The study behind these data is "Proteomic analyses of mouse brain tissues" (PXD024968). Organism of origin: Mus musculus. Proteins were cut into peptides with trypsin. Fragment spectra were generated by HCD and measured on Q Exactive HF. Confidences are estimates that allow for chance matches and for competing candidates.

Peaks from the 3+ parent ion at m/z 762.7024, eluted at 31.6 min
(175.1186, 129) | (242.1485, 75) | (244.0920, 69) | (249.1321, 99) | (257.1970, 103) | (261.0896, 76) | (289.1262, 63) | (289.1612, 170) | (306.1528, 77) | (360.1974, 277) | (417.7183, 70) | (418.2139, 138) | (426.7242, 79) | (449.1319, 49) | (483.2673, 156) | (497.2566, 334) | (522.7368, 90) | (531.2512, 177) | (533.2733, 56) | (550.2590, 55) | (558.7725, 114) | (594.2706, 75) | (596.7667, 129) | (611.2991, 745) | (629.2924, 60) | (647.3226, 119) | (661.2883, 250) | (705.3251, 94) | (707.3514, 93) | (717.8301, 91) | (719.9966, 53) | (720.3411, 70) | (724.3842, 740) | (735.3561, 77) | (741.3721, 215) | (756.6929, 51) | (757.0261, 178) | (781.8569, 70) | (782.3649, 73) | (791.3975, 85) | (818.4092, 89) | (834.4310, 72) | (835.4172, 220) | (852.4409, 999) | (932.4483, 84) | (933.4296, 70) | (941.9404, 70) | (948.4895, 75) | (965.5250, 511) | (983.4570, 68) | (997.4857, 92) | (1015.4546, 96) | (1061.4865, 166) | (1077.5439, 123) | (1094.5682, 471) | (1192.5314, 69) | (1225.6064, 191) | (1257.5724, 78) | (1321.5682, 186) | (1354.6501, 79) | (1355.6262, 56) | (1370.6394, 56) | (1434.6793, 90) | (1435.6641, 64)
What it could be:
1. KKM(ox)EGDLNEMEIQLNHANR - 0.99
PTMs: oxidation on M3
Theoretical neutral mass: 2285.0892 Da
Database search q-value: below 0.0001
Neutral mass: 2285.085 Da
Identified fragments: 852.4409 y7+, 611.2991 y5+, 724.3842 y6+, 965.5250 y8+, 1094.5682 y9+, 497.2566 y4+, 360.1974 y3+, 661.2883 b11++, 835.4172 y7-NH3+, 741.3721 precursor-CH4SO+++, 1225.6064 y10+, 1321.5682 b11+, 757.0261 precursor-NH3+++, 531.2512 b9++, 289.1612 y2+, 1061.4865 b9+, 483.2673 y8++, 418.2139 y7-NH3++, 596.7667 b10++, 175.1186 y1+, 1077.5439 y9-NH3+, 257.1970 b2+, 249.1321 y4++, 1015.4546 y17++, 705.3251 b6+, 707.3514 y6-NH3+, 997.4857 b9-CH4SO+, 717.8301 b12++, 522.7368 b9-NH3++, 818.4092 b7+, 791.3975 y13++, 932.4483 b8+, 1354.6501 y11+, 426.7242 y7++, 1257.5724 b11-CH4SO+, 306.1528 y5++, 261.0896 int. EM, 242.1485 int. IQ, 594.2706 y5-NH3+, 948.4895 y8-NH3+, 782.3649 b13++ isotope, 941.9404 y16++, 781.8569 b13++, 933.4296 y16-NH3++, 244.0920 int. NE, 1192.5314 b10+, 983.4570 y17-CH4SO++, 533.2733 b4+, 756.6929 precursor-H2O+++, 449.1319 int. M(ox)EGD